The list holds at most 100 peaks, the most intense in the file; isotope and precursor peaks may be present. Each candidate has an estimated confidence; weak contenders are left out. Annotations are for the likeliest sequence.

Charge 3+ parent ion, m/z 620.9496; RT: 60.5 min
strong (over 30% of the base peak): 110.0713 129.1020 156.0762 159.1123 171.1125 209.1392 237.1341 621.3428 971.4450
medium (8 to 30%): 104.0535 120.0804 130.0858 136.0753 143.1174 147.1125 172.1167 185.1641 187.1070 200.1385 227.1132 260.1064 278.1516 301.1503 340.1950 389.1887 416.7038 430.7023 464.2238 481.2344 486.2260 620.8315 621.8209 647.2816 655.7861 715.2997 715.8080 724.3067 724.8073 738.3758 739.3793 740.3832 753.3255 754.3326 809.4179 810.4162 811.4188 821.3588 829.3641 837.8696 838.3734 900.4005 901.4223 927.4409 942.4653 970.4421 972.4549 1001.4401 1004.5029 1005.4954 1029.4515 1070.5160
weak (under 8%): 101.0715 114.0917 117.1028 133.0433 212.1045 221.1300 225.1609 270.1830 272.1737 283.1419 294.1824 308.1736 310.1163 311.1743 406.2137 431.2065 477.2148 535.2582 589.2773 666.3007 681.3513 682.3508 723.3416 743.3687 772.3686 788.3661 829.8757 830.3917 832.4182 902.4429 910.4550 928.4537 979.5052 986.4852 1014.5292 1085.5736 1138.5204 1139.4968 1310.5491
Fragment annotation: 147.1125 y1 +K, 278.1516 y2 +M, 406.2137 y3 +Q, 535.2582 y4 +E, 666.3007 y5 +M, 753.3255 y6 +S, 900.4005 y7 +F, 1001.4401 y8 +T, 1138.5204 y9 +H, 1310.5491 y11 +GD, 655.7861 y11^2, 724.3067 y12^2 +H, 837.8696 y14^2 +NL, 187.1070 b2 +SV, 301.1503 b3 +N, 723.3416 b7, 430.7023 b8^2 +H, 481.2344 b9^2 +T, 129.1020 y1-H2O, 130.0858 y1-NH3, 389.1887 y3-NH3, 715.2997 y12-H2O^2, 829.3641 y14-NH3^2, 283.1419 b3-H2O, 589.2773 b11-H2O^2, 159.1123 a2, 308.1736 int. LHG, 310.1163 int. HGD, 101.0715 immonium Q, 104.0535 immonium M, 110.0713 immonium H, 120.0804 immonium F, 431.2065 b8^2 iso1, 715.8080 y12-H2O^2 iso1, 724.8073 y12^2 iso1, 754.3326 y6 iso1, 838.3734 y14^2 iso1
ID: SVNLHGDHTFSMEQMK - 99%
Intensity explained: 40%
Bond coverage: 13 of 15
Measured neutral mass: 1859.827 Da
Specificity: one end was not made by the enzyme
Order taken from the database: S1-V2, G6-D7

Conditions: Cleavage enzyme: trypsin. The fragments were produced by HCD.